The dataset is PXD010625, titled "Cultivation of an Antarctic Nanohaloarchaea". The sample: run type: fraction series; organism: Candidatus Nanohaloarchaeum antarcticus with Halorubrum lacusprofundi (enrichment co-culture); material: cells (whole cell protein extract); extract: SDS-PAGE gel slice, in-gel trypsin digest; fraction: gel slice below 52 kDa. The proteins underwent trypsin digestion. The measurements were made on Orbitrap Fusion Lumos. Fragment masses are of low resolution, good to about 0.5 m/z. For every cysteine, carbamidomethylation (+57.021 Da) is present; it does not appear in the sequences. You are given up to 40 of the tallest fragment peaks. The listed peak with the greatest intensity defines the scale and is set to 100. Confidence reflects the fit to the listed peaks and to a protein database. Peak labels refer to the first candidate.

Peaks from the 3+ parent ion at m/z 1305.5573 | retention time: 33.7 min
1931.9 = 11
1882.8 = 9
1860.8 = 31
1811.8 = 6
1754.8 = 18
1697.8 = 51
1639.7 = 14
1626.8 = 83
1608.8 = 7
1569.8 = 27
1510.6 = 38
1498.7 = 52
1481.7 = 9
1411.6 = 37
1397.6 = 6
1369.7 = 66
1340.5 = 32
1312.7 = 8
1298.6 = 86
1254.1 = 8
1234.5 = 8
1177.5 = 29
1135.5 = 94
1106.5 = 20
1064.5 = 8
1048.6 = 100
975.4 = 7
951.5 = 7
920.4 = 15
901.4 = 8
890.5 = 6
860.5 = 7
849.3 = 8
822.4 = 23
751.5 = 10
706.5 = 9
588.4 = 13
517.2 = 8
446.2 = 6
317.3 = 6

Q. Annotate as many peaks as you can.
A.
ion	m/z
y10	1048.6
y11	1135.5
y12	1298.6
y16	1626.8
y13	1369.7
y14	1498.7
y17	1697.8
b13	1510.6
b12	1411.6
b11	1340.5
y18	1860.8
b10	1177.5
y15	1569.8
y8	822.4
b9	1106.5
b15	1754.8
b7	920.4
b14	1639.7
y6	588.4
y19	1931.9
y7	751.5
b12^2	706.5
y14-NH3	1481.7
b17	1882.8
y5	517.2
b6	849.3
a11	1312.7
y16-H2O	1608.8
y9	951.5
y3	317.3
b16	1811.8
y4	446.2

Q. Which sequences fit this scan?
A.
1) LYCDCHAGEAYAVEDGATAYAGAEAYSPEAYAAEAAR - 99%